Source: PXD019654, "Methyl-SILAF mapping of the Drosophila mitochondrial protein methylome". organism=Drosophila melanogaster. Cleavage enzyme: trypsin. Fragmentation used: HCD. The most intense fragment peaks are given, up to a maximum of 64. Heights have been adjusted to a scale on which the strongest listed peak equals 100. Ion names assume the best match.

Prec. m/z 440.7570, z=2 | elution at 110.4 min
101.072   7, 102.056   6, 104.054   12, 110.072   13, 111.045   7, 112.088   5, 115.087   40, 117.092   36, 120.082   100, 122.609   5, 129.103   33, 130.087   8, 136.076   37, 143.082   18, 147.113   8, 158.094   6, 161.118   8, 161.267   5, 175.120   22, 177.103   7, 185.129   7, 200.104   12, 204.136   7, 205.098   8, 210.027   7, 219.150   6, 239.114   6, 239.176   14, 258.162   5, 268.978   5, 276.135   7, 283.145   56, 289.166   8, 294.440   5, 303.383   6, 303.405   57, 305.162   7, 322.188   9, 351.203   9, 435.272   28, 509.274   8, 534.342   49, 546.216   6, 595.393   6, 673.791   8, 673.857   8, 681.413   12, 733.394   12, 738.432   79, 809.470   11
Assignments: 175.120 is y1 +R, 322.188 is y2 +F, 435.272 is y3 +I, 534.342 is y4 +V, 681.413 is y5 +F, 738.432 is y6 +G, 809.470 is y7 +A, 143.082 is b2 +AA, 200.104 is b3 +G, 158.094 is y1-17, 305.162 is y2-17, 115.087 is a2, 177.103 is internal GF-28, 205.098 is internal GF, 276.135 is internal AGF, 112.088 is immonium R-17, 120.082 is immonium F
Candidate sequences:
- AAGFVIFR: 99%
PTMs: none | Precursor mass error: +3.1 ppm | Matched intensity: 49% | Residues whose order the peaks leave open: none